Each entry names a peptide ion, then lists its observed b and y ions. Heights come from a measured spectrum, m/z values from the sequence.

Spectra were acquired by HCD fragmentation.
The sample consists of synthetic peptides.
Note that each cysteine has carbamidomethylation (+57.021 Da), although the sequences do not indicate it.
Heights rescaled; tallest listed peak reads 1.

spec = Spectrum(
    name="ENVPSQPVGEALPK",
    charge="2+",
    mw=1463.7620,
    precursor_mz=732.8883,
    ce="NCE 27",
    ions=[(1122.615,1.000,"y11"),(561.811,0.808,"y11^2"),(244.093,0.772,"b2"),(810.472,0.621,"y8"),(343.161,0.226,"b3"),(244.166,0.182,"y2"),(611.346,0.144,"y12^2"),(1025.563,0.118,"y10"),(655.305,0.063,"b6"),(614.351,0.055,"y6"),(147.113,0.036,"y1"),(428.287,0.034,"y4")]
)

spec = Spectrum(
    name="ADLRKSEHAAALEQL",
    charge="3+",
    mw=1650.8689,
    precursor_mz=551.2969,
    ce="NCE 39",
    ions=[(575.802,1.000,"b11^2"),(540.283,0.712,"b10^2"),(132.102,0.457,"y1"),(504.765,0.386,"b9^2"),(632.344,0.264,"b12^2"),(469.246,0.156,"b8^2"),(696.865,0.088,"b13^2"),(800.426,0.052,"b7"),(456.257,0.049,"b4"),(937.485,0.046,"b8"),(260.160,0.043,"y2"),(1008.522,0.035,"b9"),(1079.559,0.025,"b10"),(1150.596,0.021,"b11"),(187.071,0.019,"b2"),(760.894,0.019,"b14^2"),(300.155,0.013,"b3")]
)

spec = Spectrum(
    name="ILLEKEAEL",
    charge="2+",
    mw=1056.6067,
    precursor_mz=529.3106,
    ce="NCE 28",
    ions=[(831.446,1.000,"y7"),(227.175,0.521,"b2"),(718.362,0.268,"y6"),(944.530,0.255,"y8"),(132.102,0.164,"y1"),(926.519,0.157,"b8"),(589.319,0.140,"y5"),(797.477,0.056,"b7"),(416.227,0.051,"y7^2"),(340.259,0.030,"b3"),(726.440,0.029,"b6"),(472.769,0.026,"y8^2"),(463.763,0.023,"b8^2"),(469.302,0.022,"b4")]
)

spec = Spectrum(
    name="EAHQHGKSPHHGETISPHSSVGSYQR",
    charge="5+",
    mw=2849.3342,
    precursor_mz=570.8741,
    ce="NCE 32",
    ions=[(610.294,1.000,"y5"),(883.427,0.816,"y8"),(796.395,0.621,"y7"),(581.280,0.545,"y16^3"),(802.887,0.344,"y15^2"),(555.265,0.305,"b10^2"),(709.363,0.301,"y6"),(559.273,0.288,"y10^2"),(510.746,0.274,"y9^2"),(416.199,0.226,"b11^3"),(659.317,0.214,"y18^3"),(578.608,0.165,"b16^3"),(709.855,0.154,"y13^2"),(553.273,0.150,"y4"),(610.959,0.147,"b17^3"),(767.351,0.146,"b14^2"),(867.409,0.110,"b16^2"),(175.119,0.105,"y1"),(478.220,0.104,"b13^3"),(338.146,0.092,"b3"),(688.328,0.084,"y19^3"),(549.598,0.083,"b15^3"),(511.903,0.073,"b14^3"),(535.594,0.071,"y15^3"),(303.178,0.063,"y2"),(277.140,0.052,"y4^2")]
)

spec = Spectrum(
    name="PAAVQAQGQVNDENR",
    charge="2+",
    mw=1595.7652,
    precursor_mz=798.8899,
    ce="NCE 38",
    ions=[(240.134,1.000,"b3"),(169.097,0.505,"b2"),(931.423,0.393,"y8"),(1130.518,0.354,"y10"),(418.204,0.270,"y3"),(1258.577,0.258,"y11"),(1059.481,0.220,"y9"),(339.203,0.208,"b4"),(289.162,0.152,"y2"),(647.274,0.119,"y5"),(746.343,0.108,"y6"),(175.119,0.102,"y1"),(1428.683,0.102,"y13"),(1357.646,0.100,"y12"),(467.261,0.066,"b5"),(533.231,0.064,"y4"),(874.401,0.050,"y7"),(538.298,0.047,"b6"),(1499.720,0.038,"y14")]
)

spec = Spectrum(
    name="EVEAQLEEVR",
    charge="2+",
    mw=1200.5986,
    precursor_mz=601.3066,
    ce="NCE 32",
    ions=[(645.357,1.000,"y5"),(973.495,0.780,"y8"),(532.273,0.734,"y4"),(844.452,0.683,"y7"),(274.187,0.625,"y2"),(229.118,0.544,"b2"),(773.415,0.528,"y6"),(403.230,0.467,"y3"),(175.119,0.371,"y1"),(358.161,0.190,"b3"),(429.198,0.036,"b4"),(387.211,0.029,"y6^2"),(557.257,0.017,"b5"),(422.730,0.015,"y7^2"),(670.341,0.013,"b6"),(1072.563,0.012,"y9"),(323.182,0.011,"y5^2"),(536.785,0.004,"y9^2"),(799.383,0.003,"b7"),(487.251,0.003,"y8^2")]
)

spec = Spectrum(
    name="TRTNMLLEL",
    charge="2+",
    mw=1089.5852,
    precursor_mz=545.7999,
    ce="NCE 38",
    ions=[(717.371,1.000,"b6"),(604.287,0.960,"b5"),(830.455,0.471,"b7"),(132.102,0.426,"y1"),(473.247,0.258,"b4"),(959.498,0.233,"b8"),(261.145,0.046,"y2"),(258.156,0.024,"b2"),(302.647,0.023,"b5^2")]
)

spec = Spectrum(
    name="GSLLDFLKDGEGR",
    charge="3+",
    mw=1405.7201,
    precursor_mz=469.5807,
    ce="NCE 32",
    ions=[(575.299,1.000,"y10^2"),(518.757,0.765,"y9^2"),(661.326,0.716,"y6"),(533.231,0.691,"y5"),(461.243,0.421,"y8^2"),(418.204,0.420,"y4"),(774.410,0.311,"y7"),(631.841,0.306,"y11^2"),(232.140,0.220,"y2"),(331.167,0.212,"y6^2"),(1036.506,0.162,"y9"),(387.709,0.141,"y7^2"),(145.061,0.137,"b2"),(921.479,0.129,"y8"),(258.145,0.060,"b3"),(175.119,0.052,"y1"),(361.183,0.029,"y3")]
)